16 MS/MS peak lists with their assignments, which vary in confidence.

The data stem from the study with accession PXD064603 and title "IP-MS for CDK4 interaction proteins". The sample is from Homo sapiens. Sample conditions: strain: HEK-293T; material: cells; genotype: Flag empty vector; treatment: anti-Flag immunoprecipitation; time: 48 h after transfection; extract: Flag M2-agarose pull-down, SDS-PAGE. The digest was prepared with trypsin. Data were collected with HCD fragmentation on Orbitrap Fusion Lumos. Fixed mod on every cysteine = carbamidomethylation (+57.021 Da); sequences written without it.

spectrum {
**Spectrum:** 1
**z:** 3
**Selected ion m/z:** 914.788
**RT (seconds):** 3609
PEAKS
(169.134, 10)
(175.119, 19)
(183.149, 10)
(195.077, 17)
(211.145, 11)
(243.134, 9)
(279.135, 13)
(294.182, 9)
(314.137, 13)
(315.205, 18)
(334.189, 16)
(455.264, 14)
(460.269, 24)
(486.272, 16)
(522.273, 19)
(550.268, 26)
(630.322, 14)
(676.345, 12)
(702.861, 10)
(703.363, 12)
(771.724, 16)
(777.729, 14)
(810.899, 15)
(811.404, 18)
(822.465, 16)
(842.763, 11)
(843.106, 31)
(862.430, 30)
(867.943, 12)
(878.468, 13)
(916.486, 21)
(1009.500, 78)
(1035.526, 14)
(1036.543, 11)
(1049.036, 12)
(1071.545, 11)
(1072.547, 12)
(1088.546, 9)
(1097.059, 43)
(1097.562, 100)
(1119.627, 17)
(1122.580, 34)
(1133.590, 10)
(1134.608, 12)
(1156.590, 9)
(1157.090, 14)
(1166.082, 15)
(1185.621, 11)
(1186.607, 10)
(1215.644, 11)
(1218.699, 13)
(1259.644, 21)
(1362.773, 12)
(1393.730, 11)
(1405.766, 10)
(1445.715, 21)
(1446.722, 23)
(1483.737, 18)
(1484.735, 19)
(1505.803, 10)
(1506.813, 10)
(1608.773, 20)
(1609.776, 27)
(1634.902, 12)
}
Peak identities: 175.119 y1, 314.137 b3, 334.189 internal-PVH, 460.269 y3, 486.272 internal-PFGLA, 522.273 a5, 550.268 b5, 630.322 y9++, 676.345 y5, 810.899 b15++, 811.404 b15++ isotope, 862.430 y6, 1009.500 y7, 1035.526 b10, 1088.546 y18-NH3++, 1097.059 y18++, 1097.562 y18++ isotope, 1122.580 y8, 1134.608 b11, 1156.590 y19-H2O++, 1157.090 y19-H2O++ isotope, 1259.644 y9, 1445.715 y11, 1446.722 y11 isotope, 1483.737 b14, 1484.735 b14 isotope, 1608.773 y12, 1609.776 y12 isotope
First choice: SEPVHPFGLAVYGEHIFWTDWVR 99%

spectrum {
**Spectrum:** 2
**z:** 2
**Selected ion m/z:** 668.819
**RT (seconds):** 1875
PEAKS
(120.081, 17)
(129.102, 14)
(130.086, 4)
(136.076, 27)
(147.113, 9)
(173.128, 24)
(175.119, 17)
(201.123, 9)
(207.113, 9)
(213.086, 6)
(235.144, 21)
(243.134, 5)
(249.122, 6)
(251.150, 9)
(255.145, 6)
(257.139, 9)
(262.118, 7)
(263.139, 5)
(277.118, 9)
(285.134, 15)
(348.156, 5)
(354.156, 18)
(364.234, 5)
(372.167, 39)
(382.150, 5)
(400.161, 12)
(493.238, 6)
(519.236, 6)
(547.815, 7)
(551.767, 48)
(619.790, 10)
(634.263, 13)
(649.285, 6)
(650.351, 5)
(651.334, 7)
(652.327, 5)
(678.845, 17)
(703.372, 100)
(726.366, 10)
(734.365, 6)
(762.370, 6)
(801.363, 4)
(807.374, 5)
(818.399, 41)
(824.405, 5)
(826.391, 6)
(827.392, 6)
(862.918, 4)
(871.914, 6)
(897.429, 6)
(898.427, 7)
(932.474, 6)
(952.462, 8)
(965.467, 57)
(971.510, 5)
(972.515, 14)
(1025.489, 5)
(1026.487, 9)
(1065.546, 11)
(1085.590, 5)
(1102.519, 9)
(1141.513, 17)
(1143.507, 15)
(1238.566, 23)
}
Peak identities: 120.081 immonium F, 173.128 internal-LS-CO, 175.119 y1, 201.123 internal-LS, 207.113 a2, 213.086 internal-DP, 257.139 internal-FH-CO, 285.134 internal-FH, 354.156 b3-H2O, 372.167 b3, 400.161 internal-HFD, 493.238 y5, 519.236 b4, 551.767 y10++, 634.263 b5, 703.372 y7, 818.399 y8, 826.391 b7-H2O, 827.392 b7-H2O isotope, 965.467 y9, 1102.519 y10
First choice: SFHFDPLSSGSR 99%

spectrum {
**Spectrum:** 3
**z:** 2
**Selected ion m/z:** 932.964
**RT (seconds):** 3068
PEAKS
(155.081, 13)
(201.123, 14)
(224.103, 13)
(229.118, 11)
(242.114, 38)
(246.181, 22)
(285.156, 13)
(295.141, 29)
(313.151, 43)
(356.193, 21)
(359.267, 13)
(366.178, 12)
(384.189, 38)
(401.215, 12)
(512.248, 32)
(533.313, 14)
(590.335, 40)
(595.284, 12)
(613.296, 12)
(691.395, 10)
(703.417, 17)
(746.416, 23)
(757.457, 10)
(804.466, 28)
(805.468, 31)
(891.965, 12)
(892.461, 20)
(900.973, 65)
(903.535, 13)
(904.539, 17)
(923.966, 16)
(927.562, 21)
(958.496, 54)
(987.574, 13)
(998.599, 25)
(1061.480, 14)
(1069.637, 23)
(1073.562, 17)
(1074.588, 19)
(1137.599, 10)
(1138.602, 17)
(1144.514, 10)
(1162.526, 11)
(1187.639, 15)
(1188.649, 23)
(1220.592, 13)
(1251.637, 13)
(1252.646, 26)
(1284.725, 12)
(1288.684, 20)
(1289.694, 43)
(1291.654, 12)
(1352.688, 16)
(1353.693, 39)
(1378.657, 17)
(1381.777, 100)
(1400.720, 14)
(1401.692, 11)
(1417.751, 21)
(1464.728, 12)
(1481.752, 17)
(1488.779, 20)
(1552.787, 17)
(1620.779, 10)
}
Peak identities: 746.416 y7, 958.496 y9, 1220.592 y11, 1378.657 y13, 1620.779 y15
First choice: FPLESAFDPDVGTNSLR 90%

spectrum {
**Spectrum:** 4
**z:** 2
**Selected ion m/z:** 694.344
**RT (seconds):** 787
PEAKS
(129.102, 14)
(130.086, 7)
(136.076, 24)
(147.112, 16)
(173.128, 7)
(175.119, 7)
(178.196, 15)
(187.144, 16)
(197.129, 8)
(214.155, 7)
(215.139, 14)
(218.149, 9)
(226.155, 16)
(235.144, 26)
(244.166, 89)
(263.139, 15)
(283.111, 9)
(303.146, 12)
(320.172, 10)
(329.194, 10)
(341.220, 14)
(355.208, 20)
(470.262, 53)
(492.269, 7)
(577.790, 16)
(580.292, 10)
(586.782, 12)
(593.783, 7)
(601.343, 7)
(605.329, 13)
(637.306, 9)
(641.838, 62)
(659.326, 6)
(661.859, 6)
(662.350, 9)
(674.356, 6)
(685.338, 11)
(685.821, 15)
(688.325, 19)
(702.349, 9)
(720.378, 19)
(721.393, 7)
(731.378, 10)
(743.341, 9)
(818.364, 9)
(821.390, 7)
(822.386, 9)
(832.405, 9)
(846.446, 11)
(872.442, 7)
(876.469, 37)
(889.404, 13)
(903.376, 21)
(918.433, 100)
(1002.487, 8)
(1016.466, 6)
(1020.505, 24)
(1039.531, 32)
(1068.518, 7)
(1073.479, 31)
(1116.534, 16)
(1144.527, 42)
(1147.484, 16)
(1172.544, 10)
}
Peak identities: 129.102 y1-H2O, 130.086 y1-NH3, 136.076 immonium Y, 147.112 y1, 226.155 y2-H2O, 244.166 y2, 303.146 b2-NH3, 320.172 b2, 470.262 y4, 674.356 b6, 685.338 precursor-H2O++, 918.433 b8, 1068.518 y10, 1116.534 a10, 1144.527 b10
First choice: YRPLGSEDPEPK 90%

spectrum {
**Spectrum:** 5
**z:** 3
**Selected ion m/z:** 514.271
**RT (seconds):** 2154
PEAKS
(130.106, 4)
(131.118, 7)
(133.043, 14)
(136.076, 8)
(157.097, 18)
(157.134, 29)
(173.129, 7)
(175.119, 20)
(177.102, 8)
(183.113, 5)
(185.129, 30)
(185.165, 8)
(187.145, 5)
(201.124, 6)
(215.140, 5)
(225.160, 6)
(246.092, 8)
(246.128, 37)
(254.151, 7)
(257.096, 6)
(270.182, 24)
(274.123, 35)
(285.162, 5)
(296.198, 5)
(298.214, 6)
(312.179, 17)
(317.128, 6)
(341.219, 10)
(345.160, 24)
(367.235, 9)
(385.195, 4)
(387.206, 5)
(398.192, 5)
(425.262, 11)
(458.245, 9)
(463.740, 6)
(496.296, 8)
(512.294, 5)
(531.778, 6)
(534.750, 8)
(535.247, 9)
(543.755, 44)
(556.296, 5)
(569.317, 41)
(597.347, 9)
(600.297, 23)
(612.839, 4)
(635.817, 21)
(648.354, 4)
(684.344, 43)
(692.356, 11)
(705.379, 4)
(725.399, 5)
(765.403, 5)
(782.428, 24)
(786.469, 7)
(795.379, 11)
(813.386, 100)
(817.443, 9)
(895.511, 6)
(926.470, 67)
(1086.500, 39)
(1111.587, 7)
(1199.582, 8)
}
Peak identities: 175.119 y1, 246.092 b2, 312.179 y2, 317.128 b3, 425.262 y3, 496.296 y4, 556.296 y10++, 597.347 y5, 612.839 y11++, 648.354 y12++, 705.379 y13++, 725.399 y6, 765.403 y7-NH3, 782.428 y7, 895.511 y8, 1111.587 y10
First choice: MNALDTLGQTALHR 90%
Probably mixed in: GVIALCIEDGSIHR/3 at m/z 513.94, with 157.097 b2, 270.182 b3, 341.219 b4, 512.294 y4, 569.317 y5, 684.344 y6, 813.386 y7, 926.470 y8, 1086.500 y9, 1199.582 y10

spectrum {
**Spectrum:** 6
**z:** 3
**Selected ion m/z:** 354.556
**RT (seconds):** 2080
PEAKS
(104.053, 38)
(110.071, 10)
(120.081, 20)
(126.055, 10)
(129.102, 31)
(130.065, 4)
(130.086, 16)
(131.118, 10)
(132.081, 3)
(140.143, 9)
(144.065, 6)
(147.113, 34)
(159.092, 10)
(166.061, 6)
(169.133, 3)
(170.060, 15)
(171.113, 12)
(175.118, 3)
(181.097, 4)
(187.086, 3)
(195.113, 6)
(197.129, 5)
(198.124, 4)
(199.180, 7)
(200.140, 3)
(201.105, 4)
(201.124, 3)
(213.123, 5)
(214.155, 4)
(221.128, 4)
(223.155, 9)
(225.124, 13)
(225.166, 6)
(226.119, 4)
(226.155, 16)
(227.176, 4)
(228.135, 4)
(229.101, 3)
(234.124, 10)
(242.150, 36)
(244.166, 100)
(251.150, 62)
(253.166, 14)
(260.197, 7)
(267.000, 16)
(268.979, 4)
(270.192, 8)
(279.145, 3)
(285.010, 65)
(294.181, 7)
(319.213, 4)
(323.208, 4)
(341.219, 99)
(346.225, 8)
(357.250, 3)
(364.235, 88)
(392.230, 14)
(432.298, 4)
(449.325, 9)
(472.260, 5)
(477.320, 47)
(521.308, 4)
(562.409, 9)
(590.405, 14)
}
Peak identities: 104.053 immonium M, 110.071 immonium H, 129.102 y1-H2O, 130.086 y1-NH3, 147.113 y1, 171.113 y3++, 195.113 internal-PP, 199.180 internal-LL-CO, 201.105 internal-MP-CO, 223.155 a2, 226.155 y2-H2O, 227.176 internal-LL, 229.101 internal-MP, 244.166 y2, 251.150 b2, 323.208 y3-H2O, 341.219 y3, 346.225 b3-H2O, 364.235 b3, 449.325 a4, 472.260 y4, 477.320 b4, 562.409 a5, 590.405 b5
First choice: LHLLLMPPK 99%

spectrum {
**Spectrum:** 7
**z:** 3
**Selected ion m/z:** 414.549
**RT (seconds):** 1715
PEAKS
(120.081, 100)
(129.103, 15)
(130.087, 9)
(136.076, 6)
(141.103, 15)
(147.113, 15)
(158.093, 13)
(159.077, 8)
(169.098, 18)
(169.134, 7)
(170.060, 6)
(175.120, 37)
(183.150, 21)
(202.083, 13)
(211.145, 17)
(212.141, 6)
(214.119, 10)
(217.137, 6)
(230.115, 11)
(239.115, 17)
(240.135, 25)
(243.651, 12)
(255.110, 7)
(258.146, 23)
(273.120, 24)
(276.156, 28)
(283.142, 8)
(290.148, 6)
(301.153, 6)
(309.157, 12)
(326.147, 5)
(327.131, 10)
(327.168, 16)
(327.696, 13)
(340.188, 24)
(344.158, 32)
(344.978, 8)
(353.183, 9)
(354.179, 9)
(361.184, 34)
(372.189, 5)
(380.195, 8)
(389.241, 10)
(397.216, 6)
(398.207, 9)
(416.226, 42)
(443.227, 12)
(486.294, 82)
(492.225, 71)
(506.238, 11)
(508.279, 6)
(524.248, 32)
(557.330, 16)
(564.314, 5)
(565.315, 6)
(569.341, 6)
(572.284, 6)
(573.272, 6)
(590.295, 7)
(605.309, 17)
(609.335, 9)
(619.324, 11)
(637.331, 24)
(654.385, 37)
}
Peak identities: 158.093 y1-NH3, 175.120 y1, 239.115 b2, 240.135 internal-TVG-H2O, 258.146 internal-TVG, 273.120 y2-NH3, 290.148 y2, 344.158 y3-NH3, 361.184 y3, 492.225 y4, 506.238 b5-H2O, 524.248 b5, 605.309 y5, 609.335 a6, 619.324 b6-H2O, 637.331 b6
First choice: HTVGELLMADR 99%

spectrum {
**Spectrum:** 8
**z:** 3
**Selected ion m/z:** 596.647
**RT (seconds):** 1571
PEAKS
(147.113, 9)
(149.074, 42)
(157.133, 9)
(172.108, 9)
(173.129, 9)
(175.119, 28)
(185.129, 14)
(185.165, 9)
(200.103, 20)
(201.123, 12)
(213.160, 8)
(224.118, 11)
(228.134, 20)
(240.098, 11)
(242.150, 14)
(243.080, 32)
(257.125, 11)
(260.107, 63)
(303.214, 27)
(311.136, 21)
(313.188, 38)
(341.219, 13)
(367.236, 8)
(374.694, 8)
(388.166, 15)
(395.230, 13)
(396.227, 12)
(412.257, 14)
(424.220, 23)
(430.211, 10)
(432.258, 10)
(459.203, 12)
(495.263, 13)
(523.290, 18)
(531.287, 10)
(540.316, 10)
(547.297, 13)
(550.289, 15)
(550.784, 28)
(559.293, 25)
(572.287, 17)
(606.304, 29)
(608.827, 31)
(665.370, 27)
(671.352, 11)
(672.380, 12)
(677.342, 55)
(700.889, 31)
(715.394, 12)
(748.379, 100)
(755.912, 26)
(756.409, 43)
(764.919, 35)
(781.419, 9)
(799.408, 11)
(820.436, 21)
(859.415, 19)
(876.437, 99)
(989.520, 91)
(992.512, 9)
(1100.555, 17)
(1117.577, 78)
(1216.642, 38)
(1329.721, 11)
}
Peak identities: 173.129 a2, 175.119 y1, 201.123 b2, 459.203 b4, 495.263 y8++, 572.287 b5, 608.827 y10++, 665.370 y11++, 781.419 b7-H2O, 989.520 y8, 1216.642 y10, 1329.721 y11
First choice: SLEELRALESEARER 90%

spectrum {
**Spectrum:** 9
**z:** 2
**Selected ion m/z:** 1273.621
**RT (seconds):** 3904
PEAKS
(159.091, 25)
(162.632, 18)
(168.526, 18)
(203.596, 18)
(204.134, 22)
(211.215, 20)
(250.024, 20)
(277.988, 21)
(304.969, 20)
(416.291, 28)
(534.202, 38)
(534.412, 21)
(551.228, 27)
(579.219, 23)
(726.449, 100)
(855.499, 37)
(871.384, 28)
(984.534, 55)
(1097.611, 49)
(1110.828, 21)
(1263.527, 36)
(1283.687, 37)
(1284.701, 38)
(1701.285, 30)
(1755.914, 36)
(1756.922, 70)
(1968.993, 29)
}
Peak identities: 159.091 immonium W, 204.134 y2, 416.291 y4, 579.219 b5, 726.449 y8, 855.499 y9, 984.534 y10, 1097.611 y11, 1263.527 b11, 1283.687 y12, 1284.701 y12 isotope, 1755.914 y16, 1756.922 y16 isotope
First choice: WDGGYPDPDFLWIEEPGGVIVGK 90%

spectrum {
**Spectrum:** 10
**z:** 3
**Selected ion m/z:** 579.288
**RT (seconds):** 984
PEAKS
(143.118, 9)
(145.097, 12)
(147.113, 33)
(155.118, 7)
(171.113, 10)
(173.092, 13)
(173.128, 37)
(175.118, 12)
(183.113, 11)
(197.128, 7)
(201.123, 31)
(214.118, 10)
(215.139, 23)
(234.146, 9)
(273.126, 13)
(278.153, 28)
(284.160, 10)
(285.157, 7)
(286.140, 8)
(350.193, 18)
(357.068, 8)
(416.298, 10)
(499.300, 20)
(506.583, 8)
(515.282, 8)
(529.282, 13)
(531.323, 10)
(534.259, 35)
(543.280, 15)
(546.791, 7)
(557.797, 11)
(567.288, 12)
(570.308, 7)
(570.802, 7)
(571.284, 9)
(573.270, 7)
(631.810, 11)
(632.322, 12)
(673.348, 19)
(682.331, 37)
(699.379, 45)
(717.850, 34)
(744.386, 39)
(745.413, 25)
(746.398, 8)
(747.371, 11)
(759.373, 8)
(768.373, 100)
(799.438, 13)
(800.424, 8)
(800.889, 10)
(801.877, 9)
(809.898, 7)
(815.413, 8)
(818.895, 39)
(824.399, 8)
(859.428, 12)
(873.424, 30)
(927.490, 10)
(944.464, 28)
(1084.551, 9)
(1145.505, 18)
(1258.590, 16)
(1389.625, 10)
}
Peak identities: 147.113 y1, 173.128 a2, 183.113 b2-H2O, 201.123 b2, 278.153 y2, 284.160 b3-H2O, 567.288 y9++, 631.810 y10++, 682.331 y11++, 717.850 y12++, 759.373 y13-H2O++, 768.373 y13++, 809.898 y14-H2O++, 818.895 y14++
First choice: VTTATEQAEREEIMK 99%

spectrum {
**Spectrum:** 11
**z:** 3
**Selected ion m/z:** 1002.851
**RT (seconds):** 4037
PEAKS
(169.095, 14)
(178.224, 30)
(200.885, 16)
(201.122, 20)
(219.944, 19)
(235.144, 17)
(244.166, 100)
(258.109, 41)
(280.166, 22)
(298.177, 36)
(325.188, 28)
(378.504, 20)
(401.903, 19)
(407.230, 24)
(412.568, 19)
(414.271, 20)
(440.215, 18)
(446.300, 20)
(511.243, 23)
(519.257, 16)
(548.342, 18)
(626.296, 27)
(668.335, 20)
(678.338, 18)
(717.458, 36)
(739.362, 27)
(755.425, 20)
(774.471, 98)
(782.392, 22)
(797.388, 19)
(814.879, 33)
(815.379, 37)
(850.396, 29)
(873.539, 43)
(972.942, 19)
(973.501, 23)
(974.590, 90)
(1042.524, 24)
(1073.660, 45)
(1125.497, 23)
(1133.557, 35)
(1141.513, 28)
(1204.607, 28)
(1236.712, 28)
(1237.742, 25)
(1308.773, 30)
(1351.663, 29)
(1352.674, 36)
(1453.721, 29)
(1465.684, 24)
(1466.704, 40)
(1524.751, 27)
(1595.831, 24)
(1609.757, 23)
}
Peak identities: 325.188 internal-PVQ, 440.215 b3, 446.300 y4, 717.458 y7, 774.471 y8, 873.539 y9, 974.590 y10, 1073.660 y11, 1141.513 b9, 1236.712 y12, 1465.684 b12
First choice: YLYENLEESPVQYAAYVTVGGITSVIK 90%

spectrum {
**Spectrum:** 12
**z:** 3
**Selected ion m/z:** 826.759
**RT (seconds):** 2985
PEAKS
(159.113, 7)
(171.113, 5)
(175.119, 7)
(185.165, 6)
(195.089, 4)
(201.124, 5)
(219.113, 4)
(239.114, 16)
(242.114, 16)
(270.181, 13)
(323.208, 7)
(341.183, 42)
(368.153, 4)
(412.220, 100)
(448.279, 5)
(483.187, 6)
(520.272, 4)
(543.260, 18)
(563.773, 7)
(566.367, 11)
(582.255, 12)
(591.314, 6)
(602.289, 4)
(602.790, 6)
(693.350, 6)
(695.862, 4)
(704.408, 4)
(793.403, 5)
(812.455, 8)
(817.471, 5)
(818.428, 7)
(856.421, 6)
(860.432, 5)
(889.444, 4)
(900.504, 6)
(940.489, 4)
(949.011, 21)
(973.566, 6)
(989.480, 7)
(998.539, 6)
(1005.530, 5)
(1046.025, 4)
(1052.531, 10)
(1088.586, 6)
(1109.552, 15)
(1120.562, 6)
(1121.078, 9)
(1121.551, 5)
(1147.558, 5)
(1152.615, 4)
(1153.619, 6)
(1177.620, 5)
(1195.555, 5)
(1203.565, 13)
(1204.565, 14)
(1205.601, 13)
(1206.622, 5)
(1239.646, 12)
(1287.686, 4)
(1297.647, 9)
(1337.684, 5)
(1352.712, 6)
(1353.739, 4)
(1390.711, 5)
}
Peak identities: 239.114 b2, 368.153 b3, 448.279 y4, 483.187 b4, 563.773 b11++, 582.255 b5, 900.504 y8-H2O, 940.489 y18-NH3++, 949.011 y18++, 989.480 b10, 998.539 y19++, 1005.530 y9, 1120.562 y21++, 1152.615 y10, 1239.646 y11, 1352.712 y12
First choice: THEDVPGPVGHLSFSEILDTSLK 90%

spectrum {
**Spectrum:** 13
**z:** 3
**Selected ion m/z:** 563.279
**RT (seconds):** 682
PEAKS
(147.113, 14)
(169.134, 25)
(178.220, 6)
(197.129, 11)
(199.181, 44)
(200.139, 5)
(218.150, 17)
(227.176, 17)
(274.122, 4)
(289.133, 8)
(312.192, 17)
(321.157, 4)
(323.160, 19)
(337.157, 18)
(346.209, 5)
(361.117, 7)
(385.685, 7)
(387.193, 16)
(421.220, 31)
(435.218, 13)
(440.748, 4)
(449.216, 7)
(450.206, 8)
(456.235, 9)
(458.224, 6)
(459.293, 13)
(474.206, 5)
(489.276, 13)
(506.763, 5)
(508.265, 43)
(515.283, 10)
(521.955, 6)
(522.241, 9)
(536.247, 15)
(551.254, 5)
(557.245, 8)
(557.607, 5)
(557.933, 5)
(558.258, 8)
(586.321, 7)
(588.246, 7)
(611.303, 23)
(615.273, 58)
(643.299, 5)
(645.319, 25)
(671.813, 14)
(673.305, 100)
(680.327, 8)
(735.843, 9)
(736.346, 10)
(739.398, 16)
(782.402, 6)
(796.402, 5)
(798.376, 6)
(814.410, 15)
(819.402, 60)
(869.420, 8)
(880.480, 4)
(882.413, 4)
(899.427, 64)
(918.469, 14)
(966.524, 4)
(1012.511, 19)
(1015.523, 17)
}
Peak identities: 147.113 y1, 200.139 y2-H2O, 218.150 y2, 274.122 internal-AAM, 346.209 y3, 508.265 y10++, 557.607 precursor-NH3+++, 673.305 b8, 1015.523 y10
First choice: GM(ox)GTAAPAAMDPVVGQAK 50%; alternatively GMGTAAPAAM(ox)DPVVGQAK 5%
These differ only in where the modification sits.

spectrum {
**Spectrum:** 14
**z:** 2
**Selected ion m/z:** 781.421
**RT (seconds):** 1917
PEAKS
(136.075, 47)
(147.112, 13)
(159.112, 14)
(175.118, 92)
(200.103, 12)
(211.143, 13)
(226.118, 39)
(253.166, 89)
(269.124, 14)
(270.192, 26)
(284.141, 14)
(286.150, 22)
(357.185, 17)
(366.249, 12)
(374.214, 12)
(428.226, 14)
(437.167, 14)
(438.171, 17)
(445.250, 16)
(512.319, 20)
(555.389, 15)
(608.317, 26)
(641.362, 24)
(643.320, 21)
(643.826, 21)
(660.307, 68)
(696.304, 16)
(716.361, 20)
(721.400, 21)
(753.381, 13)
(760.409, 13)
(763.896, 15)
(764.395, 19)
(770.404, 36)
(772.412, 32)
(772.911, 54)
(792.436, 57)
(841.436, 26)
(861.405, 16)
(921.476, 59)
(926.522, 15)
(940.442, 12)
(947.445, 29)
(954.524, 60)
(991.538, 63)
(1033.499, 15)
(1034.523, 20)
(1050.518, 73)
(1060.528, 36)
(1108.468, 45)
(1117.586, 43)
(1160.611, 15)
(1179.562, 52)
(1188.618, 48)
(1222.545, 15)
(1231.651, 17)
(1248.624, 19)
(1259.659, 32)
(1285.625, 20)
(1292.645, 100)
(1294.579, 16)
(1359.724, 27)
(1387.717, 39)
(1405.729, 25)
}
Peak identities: 136.075 immonium Y, 175.118 y1, 200.103 internal-AQ, 253.166 b2-NH3, 270.192 b2, 286.150 y2-NH3, 357.185 y3-NH3, 366.249 b3-NH3, 374.214 y3, 428.226 y4-NH3, 445.250 y4, 512.319 b4, 608.317 y5, 641.362 b5, 716.361 y12-NH3++, 721.400 y6, 753.381 b6-NH3, 770.404 b6, 772.412 precursor-H2O++, 772.911 precursor-NH3++, 792.436 y7, 841.436 b7, 921.476 y8, 926.522 a8, 954.524 b8, 1033.499 y9-NH3, 1050.518 y9, 1117.586 b9, 1179.562 y10, 1188.618 b10, 1259.659 b11, 1292.645 y11, 1359.724 a12, 1387.717 b12
First choice: LRLEEEALYAAQR 99%

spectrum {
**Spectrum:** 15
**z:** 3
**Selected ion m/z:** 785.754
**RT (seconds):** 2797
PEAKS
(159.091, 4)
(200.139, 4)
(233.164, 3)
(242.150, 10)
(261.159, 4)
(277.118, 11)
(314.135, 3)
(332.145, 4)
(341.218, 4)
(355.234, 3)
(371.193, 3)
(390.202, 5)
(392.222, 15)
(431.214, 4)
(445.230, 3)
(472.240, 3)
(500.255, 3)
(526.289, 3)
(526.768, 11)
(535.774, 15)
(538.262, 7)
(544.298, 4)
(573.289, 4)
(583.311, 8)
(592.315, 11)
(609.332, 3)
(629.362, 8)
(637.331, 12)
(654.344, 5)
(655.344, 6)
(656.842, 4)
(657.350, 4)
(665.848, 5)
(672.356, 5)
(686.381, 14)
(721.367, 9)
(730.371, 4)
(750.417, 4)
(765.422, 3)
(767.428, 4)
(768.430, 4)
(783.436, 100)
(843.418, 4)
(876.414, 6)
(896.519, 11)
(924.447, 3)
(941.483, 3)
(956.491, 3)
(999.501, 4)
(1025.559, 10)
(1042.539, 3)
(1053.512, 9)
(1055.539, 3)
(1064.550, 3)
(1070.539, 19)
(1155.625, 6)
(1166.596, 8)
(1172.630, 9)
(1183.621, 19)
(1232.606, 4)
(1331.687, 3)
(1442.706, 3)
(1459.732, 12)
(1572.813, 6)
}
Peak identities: 159.091 immonium W, 200.139 a2, 233.164 internal-LF-CO, 261.159 internal-LF, 277.118 internal-FE, 390.202 internal-LFE, 392.222 y8++, 500.255 b9++, 526.768 b10-H2O++, 535.774 b10++, 538.262 internal-PGPSQA, 583.311 b11-H2O++, 592.315 b11++, 629.362 y6, 656.842 b12-H2O++, 665.848 b12++, 686.381 y7, 721.367 b13-H2O++, 730.371 b13++, 765.422 y8-H2O, 783.436 y8, 896.519 y9, 999.501 b9, 1025.559 y10, 1042.539 a10, 1053.512 b10-NH3, 1055.539 b20++, 1070.539 b10, 1155.625 a11, 1166.596 b11-NH3, 1172.630 y11, 1183.621 b11, 1442.706 b13-NH3, 1459.732 b13, 1572.813 b14
First choice: QVGSRPTSWALFELPGPSQAVK 90%

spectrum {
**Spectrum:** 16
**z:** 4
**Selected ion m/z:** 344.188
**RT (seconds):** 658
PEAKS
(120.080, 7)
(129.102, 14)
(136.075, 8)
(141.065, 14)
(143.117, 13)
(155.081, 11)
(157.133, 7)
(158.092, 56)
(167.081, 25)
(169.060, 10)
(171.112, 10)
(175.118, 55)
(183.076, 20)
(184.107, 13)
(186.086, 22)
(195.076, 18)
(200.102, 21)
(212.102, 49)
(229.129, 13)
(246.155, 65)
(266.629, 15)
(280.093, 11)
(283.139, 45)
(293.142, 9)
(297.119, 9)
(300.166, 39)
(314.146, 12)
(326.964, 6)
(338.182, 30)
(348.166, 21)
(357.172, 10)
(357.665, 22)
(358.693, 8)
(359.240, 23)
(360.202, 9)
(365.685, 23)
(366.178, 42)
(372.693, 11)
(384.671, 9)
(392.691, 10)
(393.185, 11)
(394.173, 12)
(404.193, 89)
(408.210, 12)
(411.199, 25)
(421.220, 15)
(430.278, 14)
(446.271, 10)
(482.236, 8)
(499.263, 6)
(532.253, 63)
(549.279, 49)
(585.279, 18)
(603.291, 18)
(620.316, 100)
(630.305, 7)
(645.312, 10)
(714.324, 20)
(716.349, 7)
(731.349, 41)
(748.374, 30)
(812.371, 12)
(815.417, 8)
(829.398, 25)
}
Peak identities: 143.117 a2, 158.092 y1-NH3, 171.112 b2, 175.118 y1, 229.129 y2-NH3, 246.155 y2, 359.240 y3, 372.693 b7++, 408.210 b8++, 430.278 y4, 815.417 b8
First choice: VAVHHAEAEALAR 99%